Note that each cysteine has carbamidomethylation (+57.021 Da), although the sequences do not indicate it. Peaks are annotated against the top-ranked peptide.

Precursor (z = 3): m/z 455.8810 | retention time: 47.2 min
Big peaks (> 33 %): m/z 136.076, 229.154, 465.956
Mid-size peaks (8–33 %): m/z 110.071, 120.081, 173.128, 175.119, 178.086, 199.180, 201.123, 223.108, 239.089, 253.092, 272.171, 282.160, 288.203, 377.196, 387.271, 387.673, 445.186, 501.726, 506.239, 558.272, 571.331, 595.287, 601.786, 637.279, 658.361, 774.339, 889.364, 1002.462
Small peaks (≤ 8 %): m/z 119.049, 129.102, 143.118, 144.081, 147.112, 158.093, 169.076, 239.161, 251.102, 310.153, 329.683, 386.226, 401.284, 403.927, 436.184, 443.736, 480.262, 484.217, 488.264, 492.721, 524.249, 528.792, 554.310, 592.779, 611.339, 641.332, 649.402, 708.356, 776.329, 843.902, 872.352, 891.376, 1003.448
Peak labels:
m/z 175.119: y1
m/z 377.196: y3
m/z 506.239: y4
m/z 637.279: y5
m/z 774.339: y6
m/z 387.673: y6++
m/z 889.364: y7
m/z 445.186: y7++
m/z 501.726: y8++
m/z 558.272: y9++
m/z 601.786: y10++
m/z 251.102: b2
m/z 158.093: y1-NH3
m/z 436.184: y7-H2O++
m/z 492.721: y8-H2O++
m/z 592.779: y10-H2O++
m/z 223.108: a2
m/z 173.128: internal SL-CO
m/z 201.123: internal SL
m/z 253.092: internal DH
m/z 110.071: imm H
m/z 136.076: imm Y
Suggested sequence: YSLLDHMQ(deam)AMR
Estimated probability: 99%
Modifications: deamidation on Q8; Chemical formula: C58H92N16O18S2; Monoisotopic mass: 1364.6217 Da; Intensity explained: 56%; Bond coverage: 9 of 10; Protein: Gamma-tubulin complex component 3 (TUBGCP3, Q96CW5); Taxon: Homo sapiens; Precursor neutral mass: 1364.621 Da; Stretches of unproven order: A9-M10

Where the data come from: Species of origin: Homo sapiens. Cleaved with trypsin. Fragmentation by HCD.